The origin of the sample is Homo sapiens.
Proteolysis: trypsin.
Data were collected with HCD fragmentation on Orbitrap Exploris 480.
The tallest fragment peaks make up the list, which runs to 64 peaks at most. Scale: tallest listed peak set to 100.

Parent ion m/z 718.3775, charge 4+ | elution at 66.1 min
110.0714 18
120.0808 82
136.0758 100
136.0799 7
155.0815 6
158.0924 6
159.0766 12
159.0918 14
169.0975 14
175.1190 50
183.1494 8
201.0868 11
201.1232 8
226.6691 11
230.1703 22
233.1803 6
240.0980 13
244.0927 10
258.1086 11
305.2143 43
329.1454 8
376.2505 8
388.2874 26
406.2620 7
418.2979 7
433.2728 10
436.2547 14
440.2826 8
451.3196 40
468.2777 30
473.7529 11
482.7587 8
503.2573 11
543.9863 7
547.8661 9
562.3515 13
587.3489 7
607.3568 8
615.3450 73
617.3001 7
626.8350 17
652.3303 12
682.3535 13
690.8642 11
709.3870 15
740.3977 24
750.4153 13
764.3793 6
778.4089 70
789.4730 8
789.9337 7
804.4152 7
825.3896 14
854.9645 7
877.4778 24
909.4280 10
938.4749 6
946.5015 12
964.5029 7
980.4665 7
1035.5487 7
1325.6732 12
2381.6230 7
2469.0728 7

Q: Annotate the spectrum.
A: 120.0808 (immonium F), 136.0758 (immonium Y), 158.0924 (y1-NH3), 159.0766 (int. SA), 175.1190 (y1), 201.0868 (int. AE), 240.0980 (int. EQ-H2O), 258.1086 (int. EQ), 305.2143 (whole tag), 329.1454 (int. AEQ), 440.2826 (a1), 468.2777 (b1), 503.2573 (y4), 562.3515 (int. K[TMTpro]E), 587.3489 (a2), 615.3450 (b2), 626.8350 (y8^2), 682.3535 (y9-NH3^2), 690.8642 (y9^2), 740.3977 (y10^2), 750.4153 (a3), 778.4089 (b3), 789.9337 (y11^2), 877.4778 (b4), 946.5015 (b5-H2O), 964.5029 (b5), 1035.5487 (b6)

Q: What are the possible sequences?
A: [TMTpro]-YFYVSAEQVVQGMK[TMTpro]EAQER
Confidence: high

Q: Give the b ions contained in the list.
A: b1, b2, b3, b4, b5 and b6.

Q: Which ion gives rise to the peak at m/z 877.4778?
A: At m/z 877.4778: b4, corresponding to the first 4 residues (YFYV), charge 1+.

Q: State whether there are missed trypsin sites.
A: The number of missed sites is 1: after K14.

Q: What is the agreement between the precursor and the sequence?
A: m/z (calc) = 718.3805; error = -4.2 ppm.